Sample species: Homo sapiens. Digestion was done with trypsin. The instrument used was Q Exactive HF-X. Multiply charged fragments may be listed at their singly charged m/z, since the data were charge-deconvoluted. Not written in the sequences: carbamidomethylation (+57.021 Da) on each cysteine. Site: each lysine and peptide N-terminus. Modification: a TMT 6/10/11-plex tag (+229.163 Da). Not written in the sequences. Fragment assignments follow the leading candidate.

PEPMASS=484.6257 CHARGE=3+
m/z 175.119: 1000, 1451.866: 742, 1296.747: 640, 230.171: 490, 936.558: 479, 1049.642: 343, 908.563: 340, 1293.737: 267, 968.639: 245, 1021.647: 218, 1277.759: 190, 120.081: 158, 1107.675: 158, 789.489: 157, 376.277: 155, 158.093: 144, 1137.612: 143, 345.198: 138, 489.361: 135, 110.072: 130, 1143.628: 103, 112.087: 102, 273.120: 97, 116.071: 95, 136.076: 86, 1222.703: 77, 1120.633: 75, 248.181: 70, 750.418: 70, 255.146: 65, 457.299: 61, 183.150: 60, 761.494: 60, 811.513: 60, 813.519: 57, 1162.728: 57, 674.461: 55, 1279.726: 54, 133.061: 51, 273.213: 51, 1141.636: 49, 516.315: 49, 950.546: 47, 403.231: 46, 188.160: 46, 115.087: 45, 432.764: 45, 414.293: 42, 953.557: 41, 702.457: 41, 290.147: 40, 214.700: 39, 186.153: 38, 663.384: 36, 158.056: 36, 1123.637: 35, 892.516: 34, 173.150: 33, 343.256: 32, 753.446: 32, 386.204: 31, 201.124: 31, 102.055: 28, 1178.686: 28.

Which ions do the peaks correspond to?
175.119 y1, 1451.866 prec, 230.171 intact tag, 936.558 b4, 1049.642 b5, 908.563 a4, 1021.647 a5, 1277.759 b7, 120.081 Imm-F, 1107.675 y7, 789.489 b3, 158.093 y1-NH3, 345.198 b1, 112.087 Imm-R-NH3, 273.120 y2-NH3, 750.418 y6, 761.494 a3, 1162.728 b6, 674.461 a2, 516.315 y4, 403.231 y3, 702.457 b2, 290.147 y2, 663.384 y5, 386.204 y3-NH3

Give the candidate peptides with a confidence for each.
#1 DKSFLLDR (prob. 99%)

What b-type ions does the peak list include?
b1, b2, b3, b4, b5, b6 and b7.

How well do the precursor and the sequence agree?
Against the calculated m/z of 484.6256, the error is +0.2 ppm.

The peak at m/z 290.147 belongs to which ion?
The identity of the m/z 290.147 peak is y2: the last 2 residues (DR), charge 1+.

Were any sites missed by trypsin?
The count is 1, after K2.